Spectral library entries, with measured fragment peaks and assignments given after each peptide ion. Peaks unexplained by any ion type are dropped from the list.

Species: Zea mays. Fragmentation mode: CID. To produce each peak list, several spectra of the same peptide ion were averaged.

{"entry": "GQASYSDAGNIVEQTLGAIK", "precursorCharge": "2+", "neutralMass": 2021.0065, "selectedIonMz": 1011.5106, "msms": [
  {"mz": 257.124, "intensity": 0.220, "ion": "b3+"},
  {"mz": 388.245, "intensity": 0.456, "ion": "y4+"},
  {"mz": 501.339, "intensity": 0.210, "ion": "y5+"},
  {"mz": 507.215, "intensity": 0.239, "ion": "b5+"},
  {"mz": 594.243, "intensity": 0.324, "ion": "b6+"},
  {"mz": 730.427, "intensity": 0.277, "ion": "y7+"},
  {"mz": 762.279, "intensity": 0.294, "ion": "b8-H2O+"},
  {"mz": 780.297, "intensity": 0.287, "ion": "b8+"},
  {"mz": 859.474, "intensity": 0.664, "ion": "y8+"},
  {"mz": 883.443, "intensity": 0.297, "ion": "y17++"},
  {"mz": 958.546, "intensity": 1.000, "ion": "y9+"},
  {"mz": 1002.484, "intensity": 0.258, "ion": "parent-H2O++"},
  {"mz": 1002.992, "intensity": 0.663, "ion": "parent-NH3++"},
  {"mz": 1047.435, "intensity": 0.159, "ion": "b11-NH3+"},
  {"mz": 1064.447, "intensity": 0.330, "ion": "b11+"},
  {"mz": 1071.629, "intensity": 0.279, "ion": "y10+"},
  {"mz": 1242.704, "intensity": 0.258, "ion": "y12+"},
  {"mz": 1313.701, "intensity": 0.170, "ion": "y13+"},
  {"mz": 1515.768, "intensity": 0.153, "ion": "y15+"}
]}
How sure: very high, 99%

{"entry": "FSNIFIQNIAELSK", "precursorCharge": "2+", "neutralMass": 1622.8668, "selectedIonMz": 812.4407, "msms": [
  {"mz": 235.102, "intensity": 0.053, "ion": "b2+"},
  {"mz": 315.159, "intensity": 0.038, "ion": "internal SNI"},
  {"mz": 331.136, "intensity": 0.190, "ion": "b3-H2O+"},
  {"mz": 347.222, "intensity": 0.113, "ion": "y3+"},
  {"mz": 349.145, "intensity": 0.639, "ion": "b3+"},
  {"mz": 389.217, "intensity": 0.042, "ion": "internal FIQ"},
  {"mz": 427.223, "intensity": 0.037, "ion": "internal QNIA"},
  {"mz": 434.233, "intensity": 0.489, "ion": "a4+"},
  {"mz": 462.227, "intensity": 0.557, "ion": "b4+"},
  {"mz": 476.266, "intensity": 0.214, "ion": "y4+"},
  {"mz": 488.281, "intensity": 0.051, "ion": "internal NIFI"},
  {"mz": 547.301, "intensity": 0.342, "ion": "y5+"},
  {"mz": 581.303, "intensity": 0.121, "ion": "a5+"},
  {"mz": 581.821, "intensity": 0.106, "ion": "y10++"},
  {"mz": 592.273, "intensity": 0.106, "ion": "b5-NH3+"},
  {"mz": 609.294, "intensity": 0.278, "ion": "b5+"},
  {"mz": 660.381, "intensity": 0.138, "ion": "y6+"},
  {"mz": 694.378, "intensity": 0.076, "ion": "a6+"},
  {"mz": 695.387, "intensity": 0.086, "ion": "y12++"},
  {"mz": 705.353, "intensity": 0.077, "ion": "b6-NH3+"},
  {"mz": 722.379, "intensity": 0.124, "ion": "b6+"},
  {"mz": 730.391, "intensity": 0.055, "ion": "y13-NH3++"},
  {"mz": 774.425, "intensity": 0.522, "ion": "y7+"},
  {"mz": 803.433, "intensity": 0.036, "ion": "parent-H2O++"},
  {"mz": 850.434, "intensity": 0.081, "ion": "b7+"},
  {"mz": 884.479, "intensity": 0.054, "ion": "y8-H2O+"},
  {"mz": 885.458, "intensity": 0.193, "ion": "y8-NH3+"},
  {"mz": 902.486, "intensity": 0.753, "ion": "y8+"},
  {"mz": 964.474, "intensity": 0.058, "ion": "b8+"},
  {"mz": 1015.564, "intensity": 0.822, "ion": "y9+"},
  {"mz": 1077.561, "intensity": 0.068, "ion": "b9+"},
  {"mz": 1162.635, "intensity": 1.000, "ion": "y10+"},
  {"mz": 1275.715, "intensity": 0.076, "ion": "y11+"}
]}
How sure: very high, 99%

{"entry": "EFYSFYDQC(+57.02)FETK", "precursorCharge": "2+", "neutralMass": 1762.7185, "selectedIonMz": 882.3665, "msms": [
  {"mz": 249.121, "intensity": 0.483, "ion": "a2+"},
  {"mz": 259.099, "intensity": 0.153, "ion": "b2-H2O+"},
  {"mz": 277.112, "intensity": 0.185, "ion": "b2+"},
  {"mz": 422.169, "intensity": 0.309, "ion": "b3-H2O+"},
  {"mz": 440.174, "intensity": 0.396, "ion": "b3+"},
  {"mz": 441.170, "intensity": 0.133, "ion": "b3+ isotope"},
  {"mz": 499.209, "intensity": 0.116, "ion": "a4+"},
  {"mz": 509.197, "intensity": 0.423, "ion": "b4-H2O+"},
  {"mz": 524.266, "intensity": 0.236, "ion": "y4+"},
  {"mz": 527.209, "intensity": 0.329, "ion": "b4+"},
  {"mz": 619.251, "intensity": 0.162, "ion": "y9++"},
  {"mz": 656.259, "intensity": 0.408, "ion": "b5-H2O+"},
  {"mz": 674.272, "intensity": 0.298, "ion": "b5+"},
  {"mz": 684.287, "intensity": 0.325, "ion": "y5+"},
  {"mz": 744.301, "intensity": 0.446, "ion": "y11++"},
  {"mz": 812.363, "intensity": 0.148, "ion": "y6+"},
  {"mz": 837.334, "intensity": 0.141, "ion": "b6+"},
  {"mz": 873.850, "intensity": 0.241, "ion": "parent-NH3++"},
  {"mz": 927.373, "intensity": 1.000, "ion": "y7+"},
  {"mz": 1072.430, "intensity": 0.117, "ion": "y8-H2O+"},
  {"mz": 1090.438, "intensity": 0.740, "ion": "y8+"},
  {"mz": 1091.442, "intensity": 0.781, "ion": "y8+ isotope"},
  {"mz": 1237.507, "intensity": 0.167, "ion": "y9+"},
  {"mz": 1307.504, "intensity": 0.119, "ion": "y10-NH3+"},
  {"mz": 1324.552, "intensity": 0.270, "ion": "y10+"}
]}
How sure: very high, 99%

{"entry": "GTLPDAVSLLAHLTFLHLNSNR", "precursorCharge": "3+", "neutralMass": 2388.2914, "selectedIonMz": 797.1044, "msms": [
  {"mz": 383.191, "intensity": 0.062, "ion": "internal PDAV"},
  {"mz": 603.310, "intensity": 0.084, "ion": "y5+"},
  {"mz": 654.336, "intensity": 0.065, "ion": "b7+"},
  {"mz": 676.359, "intensity": 0.094, "ion": "y11++"},
  {"mz": 706.712, "intensity": 1.000, "ion": "y19+++"},
  {"mz": 711.872, "intensity": 0.084, "ion": "y12++"},
  {"mz": 712.378, "intensity": 0.115, "ion": "y12++ isotope"},
  {"mz": 740.368, "intensity": 0.103, "ion": "y6+"},
  {"mz": 744.405, "intensity": 0.203, "ion": "y20+++"},
  {"mz": 744.744, "intensity": 0.305, "ion": "y20+++ isotope"},
  {"mz": 768.414, "intensity": 0.058, "ion": "y13++"},
  {"mz": 768.918, "intensity": 0.068, "ion": "b15++"},
  {"mz": 824.957, "intensity": 0.093, "ion": "y14++"},
  {"mz": 868.472, "intensity": 0.335, "ion": "y15++"},
  {"mz": 868.978, "intensity": 0.411, "ion": "y15++ isotope"},
  {"mz": 918.005, "intensity": 0.171, "ion": "y16++"},
  {"mz": 953.530, "intensity": 0.074, "ion": "y17++"},
  {"mz": 1011.036, "intensity": 0.182, "ion": "y18++"},
  {"mz": 1050.567, "intensity": 0.039, "ion": "y19-H2O++"},
  {"mz": 1059.564, "intensity": 0.721, "ion": "y19++"},
  {"mz": 1214.644, "intensity": 0.041, "ion": "y10+"}
]}
How sure: very high, 99%

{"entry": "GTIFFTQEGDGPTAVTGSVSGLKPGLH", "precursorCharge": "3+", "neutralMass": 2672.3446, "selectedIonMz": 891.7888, "msms": [
  {"mz": 254.145, "intensity": 0.381, "ion": "b3-H2O+"},
  {"mz": 419.223, "intensity": 0.387, "ion": "b4+"},
  {"mz": 423.228, "intensity": 0.654, "ion": "y4+"},
  {"mz": 538.294, "intensity": 0.425, "ion": "a5+"},
  {"mz": 548.278, "intensity": 0.361, "ion": "b5-H2O+"},
  {"mz": 551.324, "intensity": 0.291, "ion": "y5+"},
  {"mz": 566.290, "intensity": 0.409, "ion": "b5+"},
  {"mz": 626.349, "intensity": 0.219, "ion": "y13++"},
  {"mz": 667.334, "intensity": 0.320, "ion": "b6+"},
  {"mz": 721.426, "intensity": 0.447, "ion": "y7+"},
  {"mz": 760.919, "intensity": 0.216, "ion": "y16++"},
  {"mz": 789.425, "intensity": 0.300, "ion": "y17++"},
  {"mz": 789.926, "intensity": 0.363, "ion": "y17++ isotope"},
  {"mz": 801.391, "intensity": 0.349, "ion": "y24+++"},
  {"mz": 808.455, "intensity": 0.838, "ion": "y8+"},
  {"mz": 875.449, "intensity": 0.722, "ion": "y19++"},
  {"mz": 875.951, "intensity": 0.881, "ion": "y19++ isotope"},
  {"mz": 924.432, "intensity": 0.240, "ion": "b8+"},
  {"mz": 939.971, "intensity": 0.744, "ion": "y20++"},
  {"mz": 1003.997, "intensity": 0.465, "ion": "y21++"},
  {"mz": 1051.574, "intensity": 0.391, "ion": "y11+"},
  {"mz": 1054.519, "intensity": 1.000, "ion": "y22++"},
  {"mz": 1128.052, "intensity": 0.561, "ion": "y23++"},
  {"mz": 1152.625, "intensity": 0.333, "ion": "y12+"},
  {"mz": 1153.630, "intensity": 0.394, "ion": "y12+ isotope"},
  {"mz": 1201.583, "intensity": 0.305, "ion": "y24++"},
  {"mz": 1251.692, "intensity": 0.113, "ion": "y13+"}
]}
How sure: very high, 99%